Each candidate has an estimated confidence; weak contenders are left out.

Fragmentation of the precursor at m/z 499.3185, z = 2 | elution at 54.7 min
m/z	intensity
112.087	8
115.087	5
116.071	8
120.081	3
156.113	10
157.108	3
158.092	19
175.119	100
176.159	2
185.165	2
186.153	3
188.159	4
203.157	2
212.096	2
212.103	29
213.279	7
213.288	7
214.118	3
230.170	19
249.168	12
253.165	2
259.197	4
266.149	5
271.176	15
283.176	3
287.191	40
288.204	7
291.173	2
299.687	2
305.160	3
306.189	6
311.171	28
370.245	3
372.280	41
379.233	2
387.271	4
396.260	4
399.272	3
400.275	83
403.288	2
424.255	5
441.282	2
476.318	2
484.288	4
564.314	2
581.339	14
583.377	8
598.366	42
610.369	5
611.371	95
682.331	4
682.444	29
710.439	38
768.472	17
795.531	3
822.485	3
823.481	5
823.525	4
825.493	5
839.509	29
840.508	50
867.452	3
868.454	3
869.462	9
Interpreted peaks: 112.087 (Imm-R-17), 157.108 (y1-18), 158.092 (y1-17), 175.119 (y1), 212.103 (PN internal), 214.118 (NV internal), 230.170 (whole tag), 259.197 (a1), 271.176 (y2-17), 287.191 (b1), 288.204 (y2), 291.173 (y5-17^2), 299.687 (y5^2), 311.171 (PNV internal), 370.245 (y3-17), 372.280 (a2), 387.271 (y3), 400.275 (b2), 424.255 (IPNV internal), 484.288 (y4-17), 581.339 (y5-17), 583.377 (a4), 598.366 (y5), 611.371 (b4), 682.444 (a5), 710.439 (b5), 795.531 (a6), 823.525 (b6)
Sequence: (tmt)-GIPNVLR - 0.98
PTMs: a TMT 6/10/11-plex tag on the N-terminus | Chemical formula: C42[13C]4H81N12[15N]O11 | Monoisotopic mass: 996.6283 Da | Intensity explained: 73% | Backbone bonds with an ion: 5 of 6 | Measured neutral mass: 996.622 Da

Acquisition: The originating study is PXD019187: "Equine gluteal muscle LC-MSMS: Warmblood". The analysed material came from Equus caballus. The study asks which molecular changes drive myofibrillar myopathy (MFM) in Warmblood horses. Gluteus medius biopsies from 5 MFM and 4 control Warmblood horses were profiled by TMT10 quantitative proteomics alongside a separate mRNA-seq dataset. Sample conditions: strain: Warmblood; material: gluteus medius muscle; mixed groups: myofibrillar myopathy and control horses in one TMT10 set; extract: RIPA buffer protein extract, tryptic peptides. Enzyme: trypsin. The spectra were recorded on Q Exactive HF.